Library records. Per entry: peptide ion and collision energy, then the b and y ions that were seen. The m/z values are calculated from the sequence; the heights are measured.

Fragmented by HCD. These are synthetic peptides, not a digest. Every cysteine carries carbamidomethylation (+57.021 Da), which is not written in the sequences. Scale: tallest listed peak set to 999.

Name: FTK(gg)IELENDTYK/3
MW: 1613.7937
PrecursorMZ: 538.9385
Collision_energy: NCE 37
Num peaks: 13
147.11 739 y1+
249.12 340 b2+
310.18 619 y2+
411.22 490 y3+
491.26 170 b3+
526.25 490 y4+
604.35 150 b4+
640.29 999 y5+
733.39 280 b5+
769.34 929 y6+
882.42 579 y7+
1011.46 310 y8+
1124.55 140 y9+

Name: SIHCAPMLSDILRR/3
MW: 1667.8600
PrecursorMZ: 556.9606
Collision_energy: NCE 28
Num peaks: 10
175.12 53 y1+
201.12 53 b2+
279.20 105 y4++
338.18 210 b3+
498.21 53 b4+
550.82 210 y9++
569.25 53 b5+
586.33 315 y10++
666.35 999 y11++
734.88 526 y12++

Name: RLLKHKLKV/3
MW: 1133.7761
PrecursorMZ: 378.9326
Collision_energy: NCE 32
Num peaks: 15
118.09 659 y1+
246.18 380 y2+
270.19 450 b2+
312.71 250 y5++
324.72 140 b5++
359.27 180 y3+
383.28 639 b3+
388.77 559 b6++
445.31 629 b7++
487.36 330 y4+
509.36 320 b8++
511.37 999 b4+
624.42 180 y5+
648.43 380 b5+
776.53 300 b6+

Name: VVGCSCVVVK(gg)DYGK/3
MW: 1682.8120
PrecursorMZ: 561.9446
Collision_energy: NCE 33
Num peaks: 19
147.11 120 y1+
199.14 320 b2+
204.13 190 y2+
367.20 310 y3+
412.22 50 y6++
482.22 370 y4+
591.30 60 y9++
634.82 40 y10++
663.26 230 b6+
714.83 50 y11++
724.36 699 y5+
743.34 130 y12++
762.33 160 b7+
792.88 60 y13++
823.43 999 y6+
922.50 919 y7+
1021.57 310 y8+
1181.60 190 y9+
1268.63 280 y10+

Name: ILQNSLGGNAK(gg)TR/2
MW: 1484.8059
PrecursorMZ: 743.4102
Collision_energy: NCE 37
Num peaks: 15
175.12 130 y1+
227.18 110 b2+
276.17 70 y2+
355.23 60 b3+
518.30 60 y3+
556.31 20 b5+
589.34 90 y4+
703.38 80 y5+
760.41 240 y6+
817.43 999 y7+
930.51 410 y8+
1017.54 420 y9+
1131.59 450 y10+
1259.65 150 y11+
1372.73 20 y12+

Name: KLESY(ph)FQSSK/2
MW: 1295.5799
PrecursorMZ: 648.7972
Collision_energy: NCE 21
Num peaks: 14
147.11 193 y1+
234.14 97 y2+
242.19 408 b2+
321.18 279 y3+
371.23 268 b3+
584.75 172 y9++
596.30 75 y5+
839.33 54 y6+
926.37 472 y7+
976.42 247 b7+
1055.41 709 y8+
1063.45 64 b8+
1150.48 204 b9+
1168.49 999 y9+